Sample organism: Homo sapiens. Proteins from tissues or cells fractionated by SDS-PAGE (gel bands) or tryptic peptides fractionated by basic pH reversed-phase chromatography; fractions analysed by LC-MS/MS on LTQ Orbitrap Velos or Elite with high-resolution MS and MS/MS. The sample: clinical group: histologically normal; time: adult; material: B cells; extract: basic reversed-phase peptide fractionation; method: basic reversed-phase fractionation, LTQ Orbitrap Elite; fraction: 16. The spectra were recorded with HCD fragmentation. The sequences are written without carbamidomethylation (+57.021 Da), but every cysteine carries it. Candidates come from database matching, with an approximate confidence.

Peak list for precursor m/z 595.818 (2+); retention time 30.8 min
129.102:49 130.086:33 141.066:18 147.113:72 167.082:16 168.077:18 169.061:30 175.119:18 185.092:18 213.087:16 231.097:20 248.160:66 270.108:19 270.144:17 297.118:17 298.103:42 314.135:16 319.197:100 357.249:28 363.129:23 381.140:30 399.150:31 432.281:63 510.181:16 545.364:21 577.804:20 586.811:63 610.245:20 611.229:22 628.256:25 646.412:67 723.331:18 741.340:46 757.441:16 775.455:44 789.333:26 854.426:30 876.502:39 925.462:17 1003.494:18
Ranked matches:
  QGETETIIATK (0.99)
Modified residues: none | Formula: C50H87N13O20 | Calculated monoisotopic mass: 1189.6190 Da | Share of listed intensity explained: 73% | Protein match: General vesicular transport factor p115 (USO1, O60763) | Location: 832-842 | Order not fixed by the main ion series: Q1-E3
Ions assigned: 129.102 is y1-H2O; 130.086 is y1-NH3; 147.113 is y1; 168.077 is b2-H2O; 169.061 is b2-NH3; 213.087 is internal ET-H2O; 231.097 is internal ET; 248.160 is y2; 297.118 is b3-H2O; 298.103 is b3-NH3; 319.197 is y3; 399.150 is b4-NH3; 432.281 is y4; 545.364 is y5; 586.811 is parent-H2O 2+; 628.256 is b6-H2O; 646.412 is y6; 741.340 is b7-H2O; 757.441 is y7-H2O; 775.455 is y7; 854.426 is b8-H2O; 876.502 is y8; 925.462 is b9-H2O